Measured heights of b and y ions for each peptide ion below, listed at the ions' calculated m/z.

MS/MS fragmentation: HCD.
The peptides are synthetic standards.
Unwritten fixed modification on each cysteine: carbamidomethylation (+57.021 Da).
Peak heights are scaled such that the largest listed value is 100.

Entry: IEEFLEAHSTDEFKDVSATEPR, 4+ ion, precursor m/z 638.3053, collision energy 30
mz[175.12] = 13 y1
mz[243.13] = 100 b2
mz[272.17] = 82 y2
mz[372.18] = 13 b3
mz[401.21] = 5 y3
mz[501.76] = 17 y9²⁺
mz[502.26] = 26 y4
mz[519.24] = 12 b4
mz[573.30] = 27 y5
mz[573.60] = 5 y15³⁺
mz[575.30] = 27 y10²⁺
mz[597.28] = 18 y16³⁺
mz[632.33] = 20 b5
mz[639.82] = 16 y11²⁺
mz[640.30] = 22 y17³⁺
mz[660.33] = 83 y6
mz[677.99] = 35 y18³⁺
mz[697.33] = 7 y12²⁺
mz[727.01] = 38 y19³⁺
mz[747.86] = 6 y13²⁺
mz[759.40] = 34 y7
mz[761.37] = 10 b6
mz[770.03] = 90 y20³⁺
mz[791.37] = 40 y14²⁺
mz[813.04] = 50 y21³⁺
mz[832.41] = 7 b7
mz[859.90] = 35 y15²⁺
mz[874.43] = 70 y8
mz[895.42] = 38 y16²⁺
mz[896.41] = 15 b15²⁺
mz[959.94] = 30 y17²⁺
mz[1002.52] = 13 y9
mz[1016.48] = 16 y18²⁺
mz[1090.02] = 6 y19²⁺
mz[1581.74] = 5 y14

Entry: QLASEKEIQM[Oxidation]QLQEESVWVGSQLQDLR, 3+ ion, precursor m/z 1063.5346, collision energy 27
mz[175.12] = 11 y1
mz[242.15] = 9 b2
mz[288.20] = 21 y2
mz[313.19] = 4 b3
mz[400.22] = 1 b4
mz[403.23] = 11 y3
mz[529.26] = 2 b5
mz[531.29] = 12 y4
mz[587.79] = 2 b10²⁺
mz[601.32] = 7 y10²⁺
mz[644.37] = 14 y5
mz[651.82] = 8 b11²⁺
mz[694.37] = 2 y12²⁺
mz[708.36] = 6 b12²⁺
mz[772.39] = 4 b13²⁺
mz[772.43] = 4 y6
mz[786.40] = 3 b7
mz[836.91] = 10 b14²⁺
mz[859.46] = 20 y7
mz[887.44] = 3 y15²⁺
mz[899.48] = 12 b8
mz[901.44] = 12 b15²⁺
mz[916.48] = 100 y8
mz[944.95] = 7 b16²⁺
mz[994.49] = 3 b17²⁺
mz[1015.55] = 44 y9
mz[1027.54] = 9 b9
mz[1087.53] = 7 b18²⁺
mz[1137.06] = 3 b19²⁺
mz[1174.58] = 5 b10
mz[1201.63] = 66 y10
mz[1266.62] = 2 y21²⁺
mz[1300.70] = 7 y11
mz[1302.64] = 5 b11
mz[1329.66] = 2 b23²⁺
mz[1387.73] = 11 y12
mz[1415.72] = 7 b12
mz[1474.23] = 2 y25²⁺
mz[1516.78] = 8 y13
mz[1543.78] = 3 b13
mz[1645.82] = 3 y14
mz[1672.82] = 2 b14

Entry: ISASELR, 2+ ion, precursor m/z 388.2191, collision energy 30
mz[175.12] = 8 y1
mz[201.12] = 10 b2
mz[288.20] = 17 y2
mz[417.25] = 2 y3
mz[504.28] = 13 y4
mz[575.31] = 47 y5
mz[662.35] = 100 y6

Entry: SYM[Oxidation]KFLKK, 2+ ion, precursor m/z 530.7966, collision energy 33
mz[147.11] = 100 y1
mz[251.10] = 44 b2
mz[275.21] = 47 y2
mz[388.29] = 21 y3
mz[398.14] = 16 b3
mz[405.75] = 34 y6²⁺
mz[457.74] = 2 b7²⁺
mz[487.28] = 29 y7²⁺
mz[526.23] = 12 b4
mz[535.36] = 48 y4
mz[663.46] = 51 y5
mz[673.30] = 33 b5
mz[786.39] = 26 b6
mz[810.49] = 53 y6
mz[914.48] = 5 b7
mz[973.55] = 2 y7

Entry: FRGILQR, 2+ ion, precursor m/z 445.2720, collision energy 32
mz[175.12] = 89 y1
mz[303.18] = 6 y2
mz[304.18] = 17 b2
mz[371.74] = 6 y6²⁺
mz[416.26] = 17 y3
mz[474.28] = 33 b4
mz[529.35] = 11 y4
mz[586.37] = 100 y5
mz[587.37] = 78 b5
mz[715.42] = 28 b6

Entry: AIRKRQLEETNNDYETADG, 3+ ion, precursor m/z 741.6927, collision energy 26
mz[191.07] = 25 y2
mz[262.10] = 5 y3
mz[363.15] = 8 y4
mz[562.83] = 5 b9²⁺
mz[670.38] = 5 b11²⁺
mz[727.40] = 8 b12²⁺
mz[784.91] = 100 b13²⁺
mz[866.44] = 43 b14²⁺
mz[930.96] = 98 b15²⁺
mz[981.49] = 20 b16²⁺
mz[1017.01] = 30 b17²⁺

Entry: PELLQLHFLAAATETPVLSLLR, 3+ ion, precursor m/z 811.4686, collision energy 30
mz[175.12] = 6 y1
mz[227.10] = 26 b2
mz[288.20] = 2 y2
mz[340.19] = 17 b3
mz[399.27] = 23 y7²⁺
mz[401.29] = 3 y3
mz[416.24] = 22 b7²⁺
mz[449.79] = 7 y8²⁺
mz[453.27] = 6 b4
mz[488.32] = 14 y4
mz[489.77] = 32 b8²⁺
mz[546.32] = 19 b9²⁺
mz[581.33] = 7 b5
mz[581.83] = 35 b10²⁺
mz[601.40] = 22 y5
mz[617.35] = 22 b11²⁺
mz[652.87] = 7 b12²⁺
mz[700.47] = 10 y6
mz[703.40] = 3 b13²⁺
mz[767.92] = 2 b14²⁺
mz[797.52] = 100 y7
mz[818.44] = 2 b15²⁺
mz[831.47] = 9 b7
mz[870.00] = 1 y16²⁺
mz[898.57] = 30 y8
mz[978.54] = 8 b8
mz[1027.61] = 18 y9
mz[1091.62] = 8 b9
mz[1103.65] = 2 y20²⁺
mz[1128.66] = 19 y10
mz[1129.64] = 9 b21²⁺
mz[1162.66] = 9 b10
mz[1199.70] = 11 y11
mz[1233.70] = 8 b11
mz[1270.74] = 8 y12
mz[1304.74] = 7 b12
mz[1341.77] = 7 y13
mz[1405.78] = 1 b13
mz[1454.86] = 2 y14
mz[1534.83] = 1 b14
mz[1601.93] = 1 y15
mz[1635.87] = 1 b15

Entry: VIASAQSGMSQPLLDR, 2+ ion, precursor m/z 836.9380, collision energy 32
mz[175.12] = 31 y1
mz[213.16] = 50 b2
mz[284.20] = 18 b3
mz[290.15] = 16 y2
mz[371.23] = 10 b4
mz[403.23] = 10 y3
mz[442.27] = 6 b5
mz[570.32] = 5 b6
mz[613.37] = 68 y5
mz[657.36] = 3 b7
mz[741.43] = 11 y6
mz[828.46] = 40 y7
mz[959.50] = 13 y8
mz[1016.52] = 58 y9
mz[1103.55] = 100 y10
mz[1231.61] = 49 y11
mz[1302.65] = 27 y12
mz[1389.68] = 29 y13
mz[1460.72] = 34 y14

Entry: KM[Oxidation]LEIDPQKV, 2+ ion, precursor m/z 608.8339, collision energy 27
mz[246.18] = 27 y2
mz[276.14] = 6 b2
mz[374.24] = 2 y3
mz[389.22] = 4 b3
mz[422.22] = 2 b7²⁺
mz[471.29] = 91 y4
mz[518.26] = 5 b4
mz[544.79] = 3 y9²⁺
mz[550.29] = 6 b9²⁺
mz[586.32] = 8 y5
mz[631.35] = 13 b5
mz[699.40] = 5 y6
mz[746.38] = 100 b6
mz[828.45] = 6 y7
mz[843.43] = 2 b7
mz[941.53] = 15 y8
mz[971.49] = 43 b8
mz[1088.57] = 15 y9

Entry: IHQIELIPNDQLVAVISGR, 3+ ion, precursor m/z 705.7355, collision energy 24
mz[232.14] = 4 y2
mz[251.15] = 3 b2
mz[319.17] = 11 y3
mz[351.22] = 2 y7²⁺
mz[367.71] = 1 b6²⁺
mz[379.21] = 4 b3
mz[432.26] = 19 y4
mz[471.79] = 1 y9²⁺
mz[492.29] = 4 b4
mz[531.32] = 22 y5
mz[587.32] = 2 b10²⁺
mz[602.36] = 57 y6
mz[621.34] = 8 b5
mz[634.85] = 100 y12²⁺
mz[651.35] = 20 b11²⁺
mz[691.39] = 5 y13²⁺
mz[701.43] = 53 y7
mz[707.89] = 19 b12²⁺
mz[734.42] = 38 b6
mz[757.42] = 6 b13²⁺
mz[792.94] = 6 b14²⁺
mz[814.51] = 18 y8
mz[842.48] = 3 b15²⁺
mz[847.50] = 81 b7
mz[942.57] = 4 y9
mz[1057.60] = 4 y10
mz[1058.60] = 3 b9
mz[1171.64] = 2 y11
mz[1173.63] = 2 b10
mz[1268.70] = 9 y12
mz[1301.68] = 3 b11
mz[1414.77] = 2 b12